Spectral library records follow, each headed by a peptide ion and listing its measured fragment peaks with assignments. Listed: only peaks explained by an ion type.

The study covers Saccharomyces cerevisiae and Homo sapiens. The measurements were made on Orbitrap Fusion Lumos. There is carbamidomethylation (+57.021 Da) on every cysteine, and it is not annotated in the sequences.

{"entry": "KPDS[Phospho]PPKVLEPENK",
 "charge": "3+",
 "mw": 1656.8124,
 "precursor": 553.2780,
 "data": {"147.113": [35, "y1"], "226.155": [36, "b2"], "244.129": [24, "y4 2+"], "261.156": [54, "y2"], "323.207": [21, "int. PPK"], "341.182": [23, "b3"], "380.086": [23, "int. PDS[Phospho]"], "410.205": [38, "b4-H3PO4"], "487.253": [100, "y4"], "507.258": [25, "b5-H3PO4"], "512.765": [53, "b9-H2O 2+"], "547.605": [52, "precursor-NH3 3+"], "575.825": [32, "y10 2+"], "610.335": [20, "y11-H3PO4 2+"], "616.296": [22, "y5"], "716.380": [78, "y13-H3PO4 2+"], "729.380": [63, "y6"], "765.367": [40, "y13 2+"], "828.449": [32, "y7"], "830.386": [23, "b7"]}}
Reliability: 0.99

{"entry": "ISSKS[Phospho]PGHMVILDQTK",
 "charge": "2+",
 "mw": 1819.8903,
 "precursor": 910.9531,
 "data": {"147.113": [20, "y1"], "198.124": [25, "int. SK-H2O"], "201.124": [8, "b2"], "216.135": [60, "int. SK"], "244.094": [8, "int. DQ"], "248.161": [36, "y2"], "270.145": [12, "b3-H2O"], "285.157": [9, "int. SSK-H2O"], "303.167": [15, "int. SSK"], "358.210": [19, "y3-H2O"], "359.194": [29, "y3-NH3"], "376.220": [18, "y3"], "416.252": [25, "b4"], "423.182": [9, "int. PGHM"], "485.273": [41, "b5-H3PO4"], "491.247": [40, "y4"], "503.761": [7, "b10-H3PO4 2+"], "522.250": [17, "int. PGHMV"], "542.798": [26, "y9 2+"], "604.332": [47, "y5"], "619.834": [11, "y11 2+"], "635.335": [15, "int. PGHMVI"], "654.344": [53, "y12-H3PO4 2+"], "717.416": [45, "y6"], "776.407": [13, "b8-H3PO4"], "816.485": [25, "y7"], "861.966": [81, "precursor-H3PO4 2+"], "862.466": [100, "precursor-H3PO4 2+ 13C"], "907.447": [12, "b9-H3PO4"], "947.526": [28, "y8"], "1006.518": [13, "b10-H3PO4"], "1084.585": [26, "y9"], "1104.491": [10, "b10"], "1119.597": [14, "b11-H3PO4"], "1220.652": [9, "y11-H2O"], "1221.649": [11, "y11-H2O 13C"], "1238.659": [95, "y11"], "1307.680": [64, "y12-H3PO4"], "1347.708": [18, "b13-H3PO4"]}}
Reliability: 0.99

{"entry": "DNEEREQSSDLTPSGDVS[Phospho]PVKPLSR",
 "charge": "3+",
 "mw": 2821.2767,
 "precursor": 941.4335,
 "data": {"175.119": [9, "y1"], "185.092": [4, "int. PS"], "230.078": [6, "b2"], "262.152": [4, "y2"], "357.141": [17, "int. PSGD"], "398.757": [16, "y7 2+"], "433.267": [10, "y8-H3PO4 2+"], "472.289": [93, "y4"], "482.802": [19, "y9-H3PO4 2+"], "568.828": [9, "y11-H3PO4 2+"], "586.730": [5, "b10-H2O 2+"], "587.225": [5, "b10-NH3 2+"], "595.734": [9, "b10 2+"], "600.385": [23, "y5"], "612.343": [7, "y12-H3PO4 2+"], "617.816": [5, "y11 2+"], "644.264": [6, "b5"], "660.869": [72, "y13-H3PO4 2+"], "693.794": [7, "b12-H2O 2+"], "699.454": [6, "y6"], "702.799": [13, "b12 2+"], "709.857": [22, "y13 2+"], "711.393": [7, "y14-H3PO4 2+"], "773.309": [8, "b6"], "796.506": [44, "y7"], "865.528": [21, "y8-H3PO4"], "901.368": [15, "b7"], "908.776": [24, "precursor-H3PO4 3+"], "909.111": [46, "precursor-H3PO4 3+ 13C"], "963.506": [5, "y8"], "964.597": [20, "y9-H3PO4"], "988.400": [10, "b8"], "1075.433": [13, "b9"], "1079.624": [7, "y10-H3PO4"], "1136.645": [16, "y11-H3PO4"], "1172.448": [5, "b10-H2O"], "1173.438": [7, "b10-NH3"], "1190.458": [100, "b10"], "1223.678": [20, "y12-H3PO4"], "1303.542": [35, "b11"], "1320.730": [88, "y13-H3PO4"], "1376.595": [23, "a12"], "1386.581": [25, "b12-H2O"], "1404.590": [82, "b12"], "1418.708": [20, "y13"], "1421.776": [9, "y14-H3PO4"], "1645.697": [5, "b15"], "1760.726": [19, "b16"], "1928.815": [10, "b18-H3PO4"]}}
Reliability: 0.99

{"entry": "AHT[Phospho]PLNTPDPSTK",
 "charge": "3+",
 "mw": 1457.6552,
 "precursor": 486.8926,
 "data": {"129.103": [32, "y1-H2O"], "130.087": [11, "y1-NH3"], "147.113": [18, "y1"], "185.093": [8, "int. PS"], "209.104": [27, "b2"], "213.088": [13, "int. PD"], "248.162": [14, "y2"], "292.141": [12, "b3-H3PO4"], "322.667": [26, "y6 2+"], "390.119": [23, "b3"], "432.247": [100, "y4"], "502.282": [8, "b5-H3PO4"], "572.261": [16, "a5"], "600.257": [18, "b5"], "644.327": [57, "y6"], "714.298": [18, "b6"], "745.375": [12, "y7"], "841.412": [8, "y8-H2O"]}}
Reliability: 0.99